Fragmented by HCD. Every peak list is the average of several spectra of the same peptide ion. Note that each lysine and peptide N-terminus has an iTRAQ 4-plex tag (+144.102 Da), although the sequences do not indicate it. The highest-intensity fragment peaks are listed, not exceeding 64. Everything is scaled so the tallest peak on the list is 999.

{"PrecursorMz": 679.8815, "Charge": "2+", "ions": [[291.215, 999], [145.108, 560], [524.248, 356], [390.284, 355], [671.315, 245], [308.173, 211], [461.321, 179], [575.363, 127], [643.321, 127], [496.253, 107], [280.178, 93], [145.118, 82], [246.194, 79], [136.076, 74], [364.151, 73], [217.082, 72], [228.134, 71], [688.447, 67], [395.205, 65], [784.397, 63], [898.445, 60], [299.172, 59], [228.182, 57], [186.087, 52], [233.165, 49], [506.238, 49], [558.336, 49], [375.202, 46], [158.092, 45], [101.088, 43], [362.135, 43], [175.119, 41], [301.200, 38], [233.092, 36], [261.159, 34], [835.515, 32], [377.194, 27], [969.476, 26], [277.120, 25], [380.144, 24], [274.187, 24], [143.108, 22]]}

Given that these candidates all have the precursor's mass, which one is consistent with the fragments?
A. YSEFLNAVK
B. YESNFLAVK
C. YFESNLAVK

The peptide is YSEFLNAVK (A).

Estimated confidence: almost certain
Fragment ions:
y1 291.215
tag ion 145.108
b3 524.248
y2 390.284
b4 671.315
b1 308.173
y3 461.321
y4 575.363
a4 643.321
a3 496.253
a1 280.178
Imm-Y 136.076
int(SEF) 364.151
int(SE) 217.082
int(LN) 228.134
y5 688.447
b2 395.205
b5 784.397
b6 898.445
int(LNA) 299.172
int(NA) 186.087
int(FL-CO) 233.165
b3-H2O 506.238
y4-NH3 558.336
int(FLN) 375.202
int(NA-CO) 158.092
int(FL) 261.159
y6 835.515
b2-H2O 377.194
b7 969.476
int(EF) 277.120
y1-NH3 274.187